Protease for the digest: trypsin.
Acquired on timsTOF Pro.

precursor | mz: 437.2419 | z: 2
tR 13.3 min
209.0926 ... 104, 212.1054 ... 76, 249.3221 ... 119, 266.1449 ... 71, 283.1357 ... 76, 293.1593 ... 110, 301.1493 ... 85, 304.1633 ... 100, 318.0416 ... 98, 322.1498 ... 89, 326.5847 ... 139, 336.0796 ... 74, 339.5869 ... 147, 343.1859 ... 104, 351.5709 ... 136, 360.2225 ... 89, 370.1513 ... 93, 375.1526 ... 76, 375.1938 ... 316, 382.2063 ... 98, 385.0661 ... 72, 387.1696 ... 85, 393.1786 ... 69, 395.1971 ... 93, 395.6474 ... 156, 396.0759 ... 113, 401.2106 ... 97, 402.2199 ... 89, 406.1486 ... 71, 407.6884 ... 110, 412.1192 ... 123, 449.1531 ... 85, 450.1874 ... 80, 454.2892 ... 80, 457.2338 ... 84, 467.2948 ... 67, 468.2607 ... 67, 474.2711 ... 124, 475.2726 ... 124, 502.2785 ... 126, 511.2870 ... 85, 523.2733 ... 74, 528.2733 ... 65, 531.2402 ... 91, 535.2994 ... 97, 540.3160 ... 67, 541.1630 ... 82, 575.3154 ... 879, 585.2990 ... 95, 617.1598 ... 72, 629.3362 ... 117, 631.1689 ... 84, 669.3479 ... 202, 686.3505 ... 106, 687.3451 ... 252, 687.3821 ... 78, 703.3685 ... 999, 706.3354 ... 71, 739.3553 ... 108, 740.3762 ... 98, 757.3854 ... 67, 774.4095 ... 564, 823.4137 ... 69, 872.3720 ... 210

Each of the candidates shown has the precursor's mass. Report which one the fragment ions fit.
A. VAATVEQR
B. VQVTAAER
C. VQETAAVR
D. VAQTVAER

VAQTVAER, labeled D.

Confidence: almost certain
Fragment matches: {"304.1633": "y2", "375.1938": "y3", "474.2711": "y4", "575.3154": "y5", "703.3685": "y6", "774.4095": "y7", "457.2338": "y4-NH3", "686.3505": "y6-NH3", "343.1859": "y6-H2O 2+", "757.3854": "y7-NH3", "382.2063": "b4-H2O", "301.1493": "int(AQT)"}